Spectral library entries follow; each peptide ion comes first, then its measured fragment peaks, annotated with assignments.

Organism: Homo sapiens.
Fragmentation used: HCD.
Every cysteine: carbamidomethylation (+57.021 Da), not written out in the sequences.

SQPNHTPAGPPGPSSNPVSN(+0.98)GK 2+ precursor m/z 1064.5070
-----
- 105.066 (6)
- 110.071 (24) (imm H)
- 129.102 (10) (y1-H2O)
- 204.134 (70) (y2)
- 212.103 (8) (int(PN))
- 216.097 (20) (b2)
- 232.140 (6)
- 239.114 (8) (int(HT))
- 319.160 (48) (y3)
- 321.166 (6)
- 349.162 (16) (int(PNH))
- 388.181 (7) (y4-H2O)
- 399.185 (6) (int(PVSN(+0.98)))
- 406.192 (61) (y4)
- 432.196 (7)
- 450.209 (44) (int(PNHT))
- 536.259 (8) (a5)
- 564.251 (39) (b5)
- 584.296 (9) (y6-H2O)
- 602.314 (60) (y6)
- 620.283 (7)
- 621.270 (8)
- 637.295 (17)
- 647.292 (32) (b6-H2O)
- 648.282 (24) (b6-NH3)
- 665.299 (100) (b6)
- 675.320 (5) (y15-NH3++)
- 716.340 (6)
- 833.390 (18) (b8)
- 844.388 (5)
- 851.407 (5) (y18++)
- 855.882 (6)
- 862.406 (8)
- 872.410 (6) (b9-H2O)
- 873.400 (8)
- 890.413 (37) (b9)
- 939.430 (7)
- 947.955 (29) (y20-H2O++)
- 948.444 (18) (y20-NH3++)
- 956.946 (34) (y20++)
- 963.439 (9)
- 987.459 (9) (b10)
- 1035.467 (7)
- 1046.978 (6)
- 1047.505 (7)
- 1055.485 (32) (precursor-H2O++)
- 1062.567 (8)
- 1072.535 (25)
- 1092.505 (17)
- 1141.538 (24) (b12)
- 1142.558 (8)
- 1238.608 (35) (b13)
- 1239.586 (26)
- 1260.585 (19)
- 1295.623 (29) (y14)
- 1311.589 (7)
- 1445.699 (8) (y16-H2O)
- 1446.695 (14) (y16-NH3)
- 1463.707 (75) (y16)
- 1526.672 (17) (b16)
- 1564.732 (17) (y17)
- 1722.827 (5) (b18)
- 1924.807 (8)
- 2056.655 (6)
-----
Assignment confidence: 0.99